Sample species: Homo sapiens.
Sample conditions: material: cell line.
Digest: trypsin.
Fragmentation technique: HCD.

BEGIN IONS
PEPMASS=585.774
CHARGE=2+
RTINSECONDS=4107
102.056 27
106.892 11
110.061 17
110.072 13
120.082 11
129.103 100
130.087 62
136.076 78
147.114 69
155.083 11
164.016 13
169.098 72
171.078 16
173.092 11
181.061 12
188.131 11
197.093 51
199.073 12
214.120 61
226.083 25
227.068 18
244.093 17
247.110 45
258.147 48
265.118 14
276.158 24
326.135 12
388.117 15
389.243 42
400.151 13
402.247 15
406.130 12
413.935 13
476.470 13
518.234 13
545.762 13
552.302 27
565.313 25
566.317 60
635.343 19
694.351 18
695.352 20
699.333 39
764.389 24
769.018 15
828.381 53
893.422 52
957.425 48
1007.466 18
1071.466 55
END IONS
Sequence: VNEEM(ox)YIEK
Conf.: secure
Runners-up: none found
PTMs: oxidation on M5
Formula: C50H79N11O19S
Theoretical neutral mass: 1169.5274 Da
Matched intensity: 66%
Protein match: Calcium-dependent secretion activator 2 (CADPS2, Q86UW7)
Organism: Homo sapiens
Measured neutral mass: 1169.533 Da
Order not shown by the fragments: none
Annotated peaks: 102.056 = Imm-E | 129.103 = y1-H2O | 130.087 = y1-NH3 | 136.076 = Imm-Y | 147.114 = y1 | 197.093 = b2-NH3 | 214.120 = b2 | 226.083 = internal NE-H2O | 244.093 = internal NE | 258.147 = y2-H2O | 276.158 = y2 | 326.135 = b3-NH3 | 388.117 = internal EEM(ox)-H2O | 389.243 = y3 | 406.130 = internal EEM(ox) | 552.302 = y4 | 635.343 = y5-CH4SO | 699.333 = y5 | 764.389 = y6-CH4SO | 828.381 = y6 | 893.422 = y7-CH4SO | 957.425 = y7 | 1007.466 = y8-CH4SO | 1071.466 = y8